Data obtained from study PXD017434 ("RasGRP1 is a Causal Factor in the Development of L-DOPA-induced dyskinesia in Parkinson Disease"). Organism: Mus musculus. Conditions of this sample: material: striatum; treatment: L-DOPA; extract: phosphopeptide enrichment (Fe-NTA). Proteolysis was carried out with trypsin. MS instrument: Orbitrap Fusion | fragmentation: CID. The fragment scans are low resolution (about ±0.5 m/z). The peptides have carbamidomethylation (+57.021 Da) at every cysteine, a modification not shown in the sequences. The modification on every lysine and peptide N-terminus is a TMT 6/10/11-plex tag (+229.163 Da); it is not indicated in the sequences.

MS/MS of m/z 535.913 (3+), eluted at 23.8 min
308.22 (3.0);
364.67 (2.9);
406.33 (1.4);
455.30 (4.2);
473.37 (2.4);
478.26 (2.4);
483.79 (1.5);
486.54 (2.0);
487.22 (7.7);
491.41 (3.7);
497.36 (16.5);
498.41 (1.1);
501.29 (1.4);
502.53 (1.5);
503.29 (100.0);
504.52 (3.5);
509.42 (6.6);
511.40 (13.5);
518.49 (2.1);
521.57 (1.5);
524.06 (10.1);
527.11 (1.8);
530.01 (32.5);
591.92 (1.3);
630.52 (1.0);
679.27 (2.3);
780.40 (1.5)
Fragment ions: 308.22 -> b3-H3PO4++, 364.67 -> b4-H3PO4++, 487.22 -> b7-H3PO4++, 503.29 -> parent-H3PO4+++, 530.01 -> parent-H2O+++, 679.27 -> y7, 780.40 -> y8
Best hit: RCS[+79.9663]LTGSEGSSR
Assignment confidence: probable
Modifications: phosphorylation on S3
Chemical formula: C56[13C]4H106N20[15N]O26PS
Calculated monoisotopic mass: 1604.7181 Da
Intensity explained: 65%
Bonds covered: 2 of 11
Species: Mus musculus